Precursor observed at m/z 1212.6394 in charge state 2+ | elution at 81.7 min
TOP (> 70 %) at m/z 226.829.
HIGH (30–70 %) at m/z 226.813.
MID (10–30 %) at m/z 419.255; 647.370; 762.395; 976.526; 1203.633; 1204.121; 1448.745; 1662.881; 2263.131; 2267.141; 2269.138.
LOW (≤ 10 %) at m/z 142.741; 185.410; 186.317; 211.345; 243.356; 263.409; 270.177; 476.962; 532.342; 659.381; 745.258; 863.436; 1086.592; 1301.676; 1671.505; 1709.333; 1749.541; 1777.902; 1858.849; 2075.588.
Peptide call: [TMTpro]-NLDDTIFNTNIEATQAIAR
Assignment confidence: firm, 99%
Mods: a TMTpro tag on the N-terminus
Chemical formula: C98[13C]7H171N27[15N]2O36
Calculated monoisotopic mass: 2423.2617 Da
Error: +1.0 ppm
Observed mass: 2423.264 Da
Order not shown by the fragments: N8-T9, N10-A13, T14-R19
Assigned peaks:
1204.12	parent-17(2+)
762.40	b4
1448.75	y13
1662.88	y15
976.53	b6
419.26	b1
1203.63	parent-18(2+)
647.37	b3
1777.90	y16
1301.68	y12
863.44	b5
1086.59	y10
659.38	y6
532.34	b2

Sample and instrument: The digestion used trypsin. Instrument | Orbitrap Fusion Lumos.